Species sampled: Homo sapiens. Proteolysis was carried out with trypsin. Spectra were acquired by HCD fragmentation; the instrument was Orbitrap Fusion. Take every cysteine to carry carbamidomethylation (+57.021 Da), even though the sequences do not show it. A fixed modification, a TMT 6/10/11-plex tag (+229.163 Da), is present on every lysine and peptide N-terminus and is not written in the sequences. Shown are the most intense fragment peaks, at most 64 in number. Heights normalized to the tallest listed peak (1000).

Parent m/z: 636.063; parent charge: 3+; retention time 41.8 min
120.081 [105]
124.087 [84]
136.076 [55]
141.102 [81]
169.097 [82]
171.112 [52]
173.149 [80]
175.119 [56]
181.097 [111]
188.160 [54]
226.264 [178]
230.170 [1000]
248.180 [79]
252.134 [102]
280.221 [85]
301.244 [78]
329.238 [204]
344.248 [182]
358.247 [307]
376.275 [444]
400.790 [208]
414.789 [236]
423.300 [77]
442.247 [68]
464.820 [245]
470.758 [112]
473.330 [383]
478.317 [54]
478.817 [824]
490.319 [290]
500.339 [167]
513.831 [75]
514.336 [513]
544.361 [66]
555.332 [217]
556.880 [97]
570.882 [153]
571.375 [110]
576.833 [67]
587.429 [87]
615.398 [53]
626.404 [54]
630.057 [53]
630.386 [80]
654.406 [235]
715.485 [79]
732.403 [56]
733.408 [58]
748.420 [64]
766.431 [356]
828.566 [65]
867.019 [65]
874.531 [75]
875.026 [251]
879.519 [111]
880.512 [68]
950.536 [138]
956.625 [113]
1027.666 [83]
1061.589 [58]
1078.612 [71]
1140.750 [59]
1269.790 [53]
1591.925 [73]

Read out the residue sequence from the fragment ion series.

Precursor m/z = 636.063, charge = 3+, neutral mass = 1905.167 Da.

For the y series, read from the C-terminus and start from water plus a proton (19.018):
y1 376.275: +357.257 = K(+229.16)
y2 490.319: +114.044 = N
y4 766.431: +276.112 = tentatively E + F, order unknown
y5 879.519: +113.088 = L/I
y7 1078.612: +199.093 = tentatively A + Q, order unknown
The gap from the last y ion to the whole peptide (MH+) is 827.56, which corresponds to unidentified residues

Beginning at a proton (1.007), read the b ions from the N-terminus:
b1 587.429: +586.422 = K(+229.16) with the terminal +229.16
b2 715.485: +128.056 = Q
b3 828.566: +113.081 = L/I
b4 956.625: +128.059 = Q
b5 1027.666: +71.041 = A
b6 1140.750: +113.084 = L/I
b7 1269.790: +129.040 = E
Last b -> MH+ - H2O (whole peptide): 618.37 = unidentified residues

Between the cleavages of b 1269.790 and y 490.319, by the precursor mass: 147.07 = F

The matching sequence is KQLQAIEFNK, which has a calculated mass of 1905.166 Da. Telling L from I takes more than these masses.

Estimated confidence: confident, 99%
Labelled peaks:
376.28  y1
490.32  y2
766.43  y4
879.52  y5
1078.61  y7
587.43  b1
715.49  b2
358.25  b2 2+
828.57  b3
414.79  b3 2+
956.63  b4
478.82  b4 2+
1027.67  b5
514.34  b5 2+
1140.75  b6
570.88  b6 2+
1269.79  b7
748.42  y4-H2O
1061.59  y7-NH3
630.06  precursor-H2O 3+
630.39  precursor-NH3 3+
120.08  immonium F
230.17  tag ion